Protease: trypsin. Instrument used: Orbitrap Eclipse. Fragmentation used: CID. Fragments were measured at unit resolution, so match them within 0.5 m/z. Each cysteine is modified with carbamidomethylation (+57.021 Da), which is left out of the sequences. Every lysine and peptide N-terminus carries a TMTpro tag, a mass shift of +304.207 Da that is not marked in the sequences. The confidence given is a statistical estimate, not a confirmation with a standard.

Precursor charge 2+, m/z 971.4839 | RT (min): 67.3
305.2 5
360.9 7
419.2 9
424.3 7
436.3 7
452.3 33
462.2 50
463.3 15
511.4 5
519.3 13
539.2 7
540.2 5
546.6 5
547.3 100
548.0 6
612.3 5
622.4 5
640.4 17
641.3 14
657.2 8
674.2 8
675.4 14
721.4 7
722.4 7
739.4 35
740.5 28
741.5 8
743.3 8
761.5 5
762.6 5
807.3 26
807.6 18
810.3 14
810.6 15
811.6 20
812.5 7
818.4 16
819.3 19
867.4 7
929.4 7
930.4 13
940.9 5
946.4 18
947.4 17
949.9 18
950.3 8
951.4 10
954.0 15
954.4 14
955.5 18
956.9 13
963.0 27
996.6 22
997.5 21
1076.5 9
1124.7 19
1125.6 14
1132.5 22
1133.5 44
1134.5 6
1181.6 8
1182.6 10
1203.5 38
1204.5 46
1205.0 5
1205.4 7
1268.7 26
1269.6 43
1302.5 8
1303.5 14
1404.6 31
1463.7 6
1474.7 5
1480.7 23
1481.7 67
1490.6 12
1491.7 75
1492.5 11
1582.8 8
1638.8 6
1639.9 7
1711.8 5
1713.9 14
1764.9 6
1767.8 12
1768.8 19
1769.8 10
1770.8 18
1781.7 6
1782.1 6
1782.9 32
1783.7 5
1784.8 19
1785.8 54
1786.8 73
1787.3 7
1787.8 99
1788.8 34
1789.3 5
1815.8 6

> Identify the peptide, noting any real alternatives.
FSTVAGEQGSPDTWR 0.99

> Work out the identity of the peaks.
462.2 -> y(3); 1203.5 -> y(11); 739.4 -> b(4); 452.3 -> b(1); 1268.7 -> b(10); 1480.7 -> b(12); 996.6 -> b(7); 1132.5 -> y(10); 946.4 -> y(8); 640.4 -> b(3); 818.4 -> y(7); 463.3 -> y(3) isotope; 810.6 -> b(5); 1767.8 -> b(14); 1490.6 -> y(14); 1181.6 -> b(9); 674.2 -> y(5); 1302.5 -> y(12); 657.2 -> y(5)-NH3; 743.3 -> y(6)-H2O; 929.4 -> y(8)-NH3; 721.4 -> b(4)-H2O; 424.3 -> a(1); 539.2 -> b(2); 867.4 -> b(6); 1463.7 -> b(12)-NH3; 622.4 -> b(3)-H2O; 612.3 -> a(3); 761.5 -> y(6); 511.4 -> a(2)

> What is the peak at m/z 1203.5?
m/z 1203.5 is identified as y(11), representing the last 11 residues (AGEQGSPDTWR), charge 1+.

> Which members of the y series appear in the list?
y3, y5, y6, y7, y8, y10, y11, y12 and y14.

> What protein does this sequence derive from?
Catalase (J4032_05600, A0ABY3WES2), residues 96 to 110; number of other genes with the same peptide: 1.